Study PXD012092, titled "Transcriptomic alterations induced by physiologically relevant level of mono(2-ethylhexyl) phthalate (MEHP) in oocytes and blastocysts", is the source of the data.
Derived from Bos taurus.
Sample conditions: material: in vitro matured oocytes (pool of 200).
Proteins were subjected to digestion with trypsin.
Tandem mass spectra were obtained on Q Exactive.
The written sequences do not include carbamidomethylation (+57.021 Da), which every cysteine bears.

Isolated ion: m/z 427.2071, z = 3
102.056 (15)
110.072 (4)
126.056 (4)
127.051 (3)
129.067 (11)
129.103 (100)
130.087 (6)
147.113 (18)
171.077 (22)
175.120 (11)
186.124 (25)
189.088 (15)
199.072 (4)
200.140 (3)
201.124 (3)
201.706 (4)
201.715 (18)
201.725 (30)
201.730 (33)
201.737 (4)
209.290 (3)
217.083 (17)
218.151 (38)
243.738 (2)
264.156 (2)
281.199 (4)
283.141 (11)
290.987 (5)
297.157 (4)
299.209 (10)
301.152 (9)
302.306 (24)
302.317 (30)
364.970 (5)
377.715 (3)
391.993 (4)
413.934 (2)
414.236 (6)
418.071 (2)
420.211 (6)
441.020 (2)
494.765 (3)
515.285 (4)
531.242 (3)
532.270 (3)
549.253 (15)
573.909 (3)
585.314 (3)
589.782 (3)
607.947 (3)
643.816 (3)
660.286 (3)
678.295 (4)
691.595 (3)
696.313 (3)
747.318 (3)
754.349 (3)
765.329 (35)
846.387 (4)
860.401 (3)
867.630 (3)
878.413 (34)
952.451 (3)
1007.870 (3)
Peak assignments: y1 = 147.11; y2 = 218.15; y4 = 420.21; y5 = 549.25; y6 = 678.30; y7 = 765.33; y8 = 878.41; y10(2+) = 532.27; y11(2+) = 589.78; b2 = 217.08; b5 = 515.29; b8 = 860.40; y1-H2O = 129.10; y1-NH3 = 130.09; y2-H2O = 200.14; y2-NH3 = 201.12; y5-H2O = 531.24; y6-H2O = 660.29; y7-H2O = 747.32; b2-H2O = 199.07; a2 = 189.09; int GKI = 299.21; int DGK = 301.15; int DGKI = 414.24; imm(E) = 102.06
Shortlist: {"TDGKISEESDAK": "99%"}
Modified residues: none
Elemental formula: C51H86N14O24
Calculated monoisotopic mass: 1278.5939 Da
Error: +4.3 ppm
Share of listed intensity explained: 54%
Stretches of unproven order: G3-K4, S9-D10